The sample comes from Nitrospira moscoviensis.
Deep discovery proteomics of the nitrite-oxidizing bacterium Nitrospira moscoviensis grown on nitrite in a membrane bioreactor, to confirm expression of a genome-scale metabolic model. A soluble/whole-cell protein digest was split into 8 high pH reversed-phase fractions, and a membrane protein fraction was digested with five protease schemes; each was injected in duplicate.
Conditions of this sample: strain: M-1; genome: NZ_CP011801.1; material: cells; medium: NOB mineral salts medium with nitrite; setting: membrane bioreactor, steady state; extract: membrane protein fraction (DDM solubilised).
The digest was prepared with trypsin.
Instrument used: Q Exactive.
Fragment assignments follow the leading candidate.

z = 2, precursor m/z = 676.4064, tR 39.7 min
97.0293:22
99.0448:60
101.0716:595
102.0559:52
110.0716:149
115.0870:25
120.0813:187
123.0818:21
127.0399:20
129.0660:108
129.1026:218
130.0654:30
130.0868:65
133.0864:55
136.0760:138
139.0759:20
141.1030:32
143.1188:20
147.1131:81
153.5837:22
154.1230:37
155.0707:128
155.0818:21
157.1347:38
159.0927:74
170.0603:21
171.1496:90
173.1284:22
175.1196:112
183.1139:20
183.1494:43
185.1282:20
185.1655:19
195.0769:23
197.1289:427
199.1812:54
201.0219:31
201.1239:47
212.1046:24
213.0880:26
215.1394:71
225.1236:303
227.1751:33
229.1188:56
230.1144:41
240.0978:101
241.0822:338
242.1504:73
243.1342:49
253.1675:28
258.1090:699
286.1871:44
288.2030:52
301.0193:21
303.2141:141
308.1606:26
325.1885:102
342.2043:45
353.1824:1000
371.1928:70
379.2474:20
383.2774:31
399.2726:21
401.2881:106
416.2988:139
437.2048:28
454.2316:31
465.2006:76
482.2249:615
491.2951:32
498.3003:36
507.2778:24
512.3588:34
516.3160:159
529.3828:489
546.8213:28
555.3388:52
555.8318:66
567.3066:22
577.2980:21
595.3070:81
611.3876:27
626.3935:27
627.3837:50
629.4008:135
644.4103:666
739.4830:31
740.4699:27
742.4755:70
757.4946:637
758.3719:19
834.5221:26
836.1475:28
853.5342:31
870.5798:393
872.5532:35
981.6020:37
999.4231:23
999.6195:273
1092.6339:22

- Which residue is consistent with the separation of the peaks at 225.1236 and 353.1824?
  It works out to 128.0588, which fits glutamine (Q) (residue mass 128.0586).

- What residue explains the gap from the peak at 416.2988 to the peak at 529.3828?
  gap=113.0840; residue=leucine or isoleucine (L/I); residue mass=113.0841

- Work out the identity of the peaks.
  147.1131 y1
303.2141 y2
416.2988 y3
529.3828 y4
644.4103 y5
757.4946 y6
379.2474 y6^2
870.5798 y7
999.6195 y8
225.1236 b2
353.1824 b3
482.2249 b4
595.3070 b5
129.1026 y1-H2O
130.0868 y1-NH3
286.1871 y2-NH3
399.2726 y3-NH3
512.3588 y4-NH3
626.3935 y5-H2O
627.3837 y5-NH3
739.4830 y6-H2O
740.4699 y6-NH3
981.6020 y8-H2O
555.3388 y9-H2O^2
555.8318 y9-NH3^2
465.2006 b4-NH3
577.2980 b5-H2O
197.1289 a2
325.1885 a3
454.2316 a4
199.1812 internal LI-CO
201.1239 internal ID-CO
215.1394 internal EL-CO
227.1751 internal LI
229.1188 internal ID
230.1144 internal QE-CO
240.0978 internal QE-H2O
242.1504 internal IQ
243.1342 internal EL
258.1090 internal QE
342.2043 internal LID
371.1928 internal IQE
383.2774 internal LLR
498.3003 internal DLLR
101.0716 immonium Q
102.0559 immonium E

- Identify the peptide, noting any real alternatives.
  [Gln->pyro-Glu]-QIQELIDLLRK, probability 0.90

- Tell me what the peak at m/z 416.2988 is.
  m/z 416.2988 is identified as y3, representing the last 3 residues (LRK), charge 1+.

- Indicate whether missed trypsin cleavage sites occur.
  The peptide has 1, after R10.

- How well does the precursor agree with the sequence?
  Theoretical m/z = 676.4008, thus error = +8.2 ppm.

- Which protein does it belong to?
  Biotin carboxyl carrier protein of acetyl-CoA carboxylase (accB, A0A0K2GC14), residues 40 to 50.